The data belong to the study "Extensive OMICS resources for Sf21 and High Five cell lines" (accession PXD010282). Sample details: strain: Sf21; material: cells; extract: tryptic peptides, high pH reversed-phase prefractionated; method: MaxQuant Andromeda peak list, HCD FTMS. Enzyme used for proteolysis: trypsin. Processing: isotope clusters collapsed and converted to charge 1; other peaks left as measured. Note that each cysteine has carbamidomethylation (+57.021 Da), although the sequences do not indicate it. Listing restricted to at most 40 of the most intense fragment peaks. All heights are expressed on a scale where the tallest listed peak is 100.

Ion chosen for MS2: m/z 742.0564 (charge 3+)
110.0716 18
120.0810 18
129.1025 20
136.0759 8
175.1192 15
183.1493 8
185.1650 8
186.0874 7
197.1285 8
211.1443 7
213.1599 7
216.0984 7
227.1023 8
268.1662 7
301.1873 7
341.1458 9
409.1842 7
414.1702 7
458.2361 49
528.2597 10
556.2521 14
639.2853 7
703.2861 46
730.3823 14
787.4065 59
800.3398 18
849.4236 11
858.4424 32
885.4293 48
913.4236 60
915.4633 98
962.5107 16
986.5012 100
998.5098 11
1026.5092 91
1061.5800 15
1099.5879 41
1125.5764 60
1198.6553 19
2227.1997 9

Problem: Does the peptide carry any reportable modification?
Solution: Yes. Mods: oxidation on M6.

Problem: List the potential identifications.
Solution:
1. AAEHFM[Oxidation]PLIVIAGAGGSKPGER (confidence 99%)

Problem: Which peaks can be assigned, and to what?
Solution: Imm-H = 110.0716, Imm-F = 120.0810, y1 = 175.1192, internal PL-CO = 183.1493, internal IV-CO = 185.1650, internal GAG = 186.0874, internal PL = 211.1443, internal IV = 213.1599, b4 = 409.1842, y4 = 458.2361, a5 = 528.2597, b5 = 556.2521, b6-CH4SO = 639.2853, b6 = 703.2861, y7 = 730.3823, y8 = 787.4065, b7 = 800.3398, b8-CH4SO = 849.4236, y9 = 858.4424, a8 = 885.4293, b8 = 913.4236, y10 = 915.4633, b9-CH4SO = 962.5107, y11 = 986.5012, a9 = 998.5098, b9 = 1026.5092, b10-CH4SO = 1061.5800, y12 = 1099.5879, b10 = 1125.5764, y13 = 1198.6553

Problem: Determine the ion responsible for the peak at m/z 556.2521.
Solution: m/z 556.2521 corresponds to b5, i.e. the first 5 residues (AAEHF), charge 1+.

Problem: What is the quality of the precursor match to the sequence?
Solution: The calculated m/z comes out at 742.0563, for an error of +0.2 ppm.

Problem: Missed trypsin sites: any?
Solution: No site was missed.

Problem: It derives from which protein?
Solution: Uncharacterized protein LOC118278497 (LOC118278497, A0A9R0DI24, Spodoptera frugiperda), residues 267 to 288.